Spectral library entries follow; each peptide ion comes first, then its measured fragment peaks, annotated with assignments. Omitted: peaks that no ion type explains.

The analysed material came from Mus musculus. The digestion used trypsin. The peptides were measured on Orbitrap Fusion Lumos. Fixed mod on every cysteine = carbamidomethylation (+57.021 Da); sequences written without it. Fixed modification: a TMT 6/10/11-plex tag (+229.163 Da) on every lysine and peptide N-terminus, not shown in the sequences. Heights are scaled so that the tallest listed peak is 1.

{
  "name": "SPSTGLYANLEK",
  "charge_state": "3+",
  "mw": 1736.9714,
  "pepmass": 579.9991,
  "peak_list": [[136.076, 1.000, "Y immonium"], [158.093, 0.023, "internal AN-CO"], [186.088, 0.048, "internal AN"], [200.140, 0.049, "internal NL-CO"], [207.113, 0.063, "internal YA-CO"], [228.135, 0.021, "internal NL"], [230.171, 0.378, "tag ion"], [235.108, 0.049, "internal YA"], [289.208, 0.031, "a1"], [317.203, 0.169, "b1"], [349.152, 0.030, "internal YAN"], [376.277, 0.501, "y1"], [483.278, 0.024, "b3-H2O"], [487.309, 0.114, "y2-H2O"], [501.288, 0.048, "b3"], [505.320, 0.568, "y2"], [602.336, 0.095, "b4"], [618.404, 0.185, "y3"], [631.363, 0.053, "a5"], [641.348, 0.069, "b5-H2O"], [659.358, 0.898, "b5"], [715.420, 0.099, "y4-NH3"], [732.447, 0.181, "y4"], [744.447, 0.321, "a6"], [772.442, 0.783, "b6"], [786.458, 0.098, "y5-NH3"], [803.484, 0.097, "y5"], [907.510, 0.045, "a7"], [935.505, 0.118, "b7"], [949.521, 0.029, "y6-NH3"], [1006.542, 0.040, "b8"], [1120.585, 0.041, "b9"]]
}
Chance of being right: 99%

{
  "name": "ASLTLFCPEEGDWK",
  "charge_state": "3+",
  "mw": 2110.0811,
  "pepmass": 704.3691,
  "peak_list": [[120.081, 0.658, "F immonium"], [133.043, 0.307, "C(cam) immonium"], [159.092, 0.104, "W immonium"], [199.108, 0.234, "internal PE-CO"], [227.103, 0.292, "internal PE"], [230.171, 0.468, "tag ion"], [241.082, 0.029, "internal EE-H2O"], [258.091, 0.024, "internal CP"], [259.093, 0.038, "internal EE"], [273.168, 0.021, "y2-NH3++"], [273.213, 0.045, "a1"], [301.208, 0.110, "b1"], [308.107, 0.019, "internal FC"], [356.146, 0.100, "internal PEE"], [360.245, 0.028, "a2"], [376.277, 0.499, "y1"], [387.134, 0.086, "internal CPE"], [388.240, 0.217, "b2"], [473.329, 0.109, "a3"], [483.314, 0.035, "b3-H2O"], [501.324, 0.270, "b3"], [528.194, 0.041, "internal PEEGD"], [545.330, 0.020, "y2-NH3"], [562.356, 0.684, "y2"], [574.377, 0.078, "a4"], [584.361, 0.401, "b4-H2O"], [602.372, 1.000, "b4"], [677.383, 0.110, "y3"], [687.461, 0.167, "a5"], [697.446, 0.226, "b5-H2O"], [715.456, 0.856, "b5"], [734.405, 0.360, "y4"], [834.530, 0.148, "a6"], [845.436, 0.074, "y5-H2O"], [862.525, 0.341, "b6"], [863.446, 0.210, "y5"], [974.478, 0.056, "y6-H2O"], [992.489, 0.103, "y6"], [994.559, 0.101, "a7"], [1022.555, 0.107, "b7"], [1071.529, 0.022, "y7-H2O"], [1089.542, 0.241, "y7"]]
}
Chance of being right: 99%

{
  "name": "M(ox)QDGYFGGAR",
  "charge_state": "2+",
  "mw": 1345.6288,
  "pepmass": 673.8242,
  "peak_list": [[120.081, 0.267, "F immonium"], [136.076, 0.190, "Y immonium"], [158.092, 0.218, "y1-NH3"], [175.119, 0.669, "y1"], [229.129, 0.088, "y2-NH3"], [230.170, 0.864, "tag ion"], [286.151, 0.113, "y3-NH3"], [343.172, 0.118, "y4-NH3"], [360.199, 0.053, "y4"], [441.267, 0.073, "b2-CH4SO"], [490.241, 0.089, "y5-NH3"], [556.293, 0.353, "b3-CH4SO"], [613.314, 0.155, "b4-CH4SO"], [620.293, 0.046, "b3"], [641.823, 1.000, "parent-CH4SO++"], [677.308, 0.043, "b4"], [727.352, 0.965, "y7"], [776.377, 0.260, "b5-CH4SO"], [842.380, 0.080, "y8"], [923.447, 0.107, "b6-CH4SO"], [953.411, 0.063, "y9-NH3"], [970.437, 0.158, "y9"], [980.469, 0.061, "b7-CH4SO"], [1037.491, 0.107, "b8-CH4SO"]]
}
Chance of being right: 99%

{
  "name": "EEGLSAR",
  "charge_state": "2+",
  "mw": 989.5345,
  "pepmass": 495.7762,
  "peak_list": [[158.093, 0.423, "y1-NH3"], [175.119, 1.000, "y1"], [229.130, 0.070, "y2-NH3"], [230.171, 0.889, "tag ion"], [316.162, 0.064, "y3-NH3"], [331.219, 0.098, "a1"], [359.213, 0.109, "b1"], [460.259, 0.057, "a2"], [486.770, 0.070, "parent-H2O++"], [488.255, 0.096, "b2"], [503.294, 0.179, "y5"], [545.277, 0.299, "b3"], [630.366, 0.188, "a4"], [632.339, 0.194, "y6"], [658.361, 0.198, "b4"], [717.396, 0.066, "a5"], [727.383, 0.073, "b5-H2O"], [745.393, 0.191, "b5"]]
}
Chance of being right: 98%